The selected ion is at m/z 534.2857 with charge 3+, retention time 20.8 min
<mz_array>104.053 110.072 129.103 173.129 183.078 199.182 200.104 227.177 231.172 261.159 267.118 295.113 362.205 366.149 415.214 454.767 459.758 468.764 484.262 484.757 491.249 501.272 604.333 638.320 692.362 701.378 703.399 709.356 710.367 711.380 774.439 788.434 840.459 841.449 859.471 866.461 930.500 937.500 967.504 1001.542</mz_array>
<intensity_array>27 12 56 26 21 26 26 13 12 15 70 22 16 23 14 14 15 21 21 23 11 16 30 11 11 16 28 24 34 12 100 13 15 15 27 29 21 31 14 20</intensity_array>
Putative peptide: AQESALAAAEQAAKGGK
P(correct): 0.90
Close rivals: none
Chemical formula: C66H113N21O25
Theoretical neutral mass: 1599.8216 Da
Intensity explained: 27%
Bond coverage: 6 of 16
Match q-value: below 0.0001
Protein match: Methylenetetrahydrofolate reductase (DEACI_0514, A0A8S0X389)
Protein positions: 31-47
Precursor neutral mass: 1599.835 Da
Peak identities:
y3 +GGK: 261.159
y8: 788.434
y9 +A: 859.471
y10 +A: 930.500
y11 +A: 1001.542
y11²⁺: 501.272
y15²⁺: 701.378
b2 +AQ: 200.104
y1-H2O: 129.103
y9-H2O: 841.449
y15-H2O²⁺: 692.362
b2-NH3: 183.078
Apparently also in the isolation window: MYAVIETGGK/2 at m/z 534.77, with b2 295.113, y4 362.205, b3 366.149, y5 491.249, y6 604.333, y7 703.399, y8 774.439, y9 937.500

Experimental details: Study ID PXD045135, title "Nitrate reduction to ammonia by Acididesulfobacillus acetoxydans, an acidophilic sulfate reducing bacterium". Source organism: Acididesulfobacillus acetoxydans. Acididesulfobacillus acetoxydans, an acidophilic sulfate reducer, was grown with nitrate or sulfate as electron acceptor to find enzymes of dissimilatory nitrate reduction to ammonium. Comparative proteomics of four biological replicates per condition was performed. Recorded for this sample: strain: DSM 29876; material: cells; medium: anoxic basal medium with glycerol and yeast extract; time: mid-exponential phase; treatment: sulfate as electron acceptor (20 mM sulfate). The peptides come from proteins digested with trypsin. MS/MS on Orbitrap Exploris 480, fragmentation by HCD.